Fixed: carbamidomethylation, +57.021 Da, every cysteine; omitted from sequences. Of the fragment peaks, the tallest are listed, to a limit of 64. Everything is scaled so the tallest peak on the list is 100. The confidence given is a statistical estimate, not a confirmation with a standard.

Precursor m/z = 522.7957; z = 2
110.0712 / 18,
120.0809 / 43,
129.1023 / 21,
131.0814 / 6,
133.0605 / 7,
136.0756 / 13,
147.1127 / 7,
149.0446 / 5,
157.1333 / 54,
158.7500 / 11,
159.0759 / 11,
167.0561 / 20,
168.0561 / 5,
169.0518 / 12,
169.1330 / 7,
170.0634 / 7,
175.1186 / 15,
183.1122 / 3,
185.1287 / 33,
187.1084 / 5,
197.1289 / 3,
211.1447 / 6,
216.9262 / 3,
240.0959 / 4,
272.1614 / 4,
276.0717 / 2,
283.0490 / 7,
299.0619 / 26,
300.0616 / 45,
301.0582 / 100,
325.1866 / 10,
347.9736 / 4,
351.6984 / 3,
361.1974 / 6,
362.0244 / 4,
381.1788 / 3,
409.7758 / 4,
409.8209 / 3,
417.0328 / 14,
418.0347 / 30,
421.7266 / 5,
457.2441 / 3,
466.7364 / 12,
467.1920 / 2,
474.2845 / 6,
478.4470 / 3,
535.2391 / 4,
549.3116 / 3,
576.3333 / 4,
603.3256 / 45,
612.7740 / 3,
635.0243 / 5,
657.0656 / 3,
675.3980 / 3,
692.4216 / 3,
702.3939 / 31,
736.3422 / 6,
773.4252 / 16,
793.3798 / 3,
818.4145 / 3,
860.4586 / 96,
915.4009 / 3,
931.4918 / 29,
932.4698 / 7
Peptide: LASAVELWR
Conf.: secure
Monoisotopic mass: 1043.5764 Da; Mass error: +0.4 ppm; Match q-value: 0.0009; Source protein: Unconventional myosin-IXb (MYO9B, Q13459); Residues: 1306-1314; Species: Homo sapiens; Neutral mass: 1043.577 Da
Interpreted peaks:
  131.0814 int AS-CO
  157.1333 a2+
  159.0759 int AS
  175.1186 y1+
  185.1287 b2+
  272.1614 b3+
  325.1866 b4-H2O+
  351.6984 y5++
  361.1974 y2+
  421.7266 y7-H2O++
  457.2441 y8-H2O++
  474.2845 y3+
  603.3256 y4+
  702.3939 y5+
  773.4252 y6+
  860.4586 y7+
  931.4918 y8+

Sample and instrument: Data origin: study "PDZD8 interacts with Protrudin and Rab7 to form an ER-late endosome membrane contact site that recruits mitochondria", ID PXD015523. Sample origin: Homo sapiens. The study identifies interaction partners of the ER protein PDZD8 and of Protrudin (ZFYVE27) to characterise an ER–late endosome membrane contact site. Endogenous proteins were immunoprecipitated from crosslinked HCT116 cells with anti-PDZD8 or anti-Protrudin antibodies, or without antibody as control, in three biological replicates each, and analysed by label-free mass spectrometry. The digest was prepared with trypsin. The instrument used was Q Exactive Plus. Peaks come from MaxQuant's processed lists, in which most multiply charged fragments are given as 1+.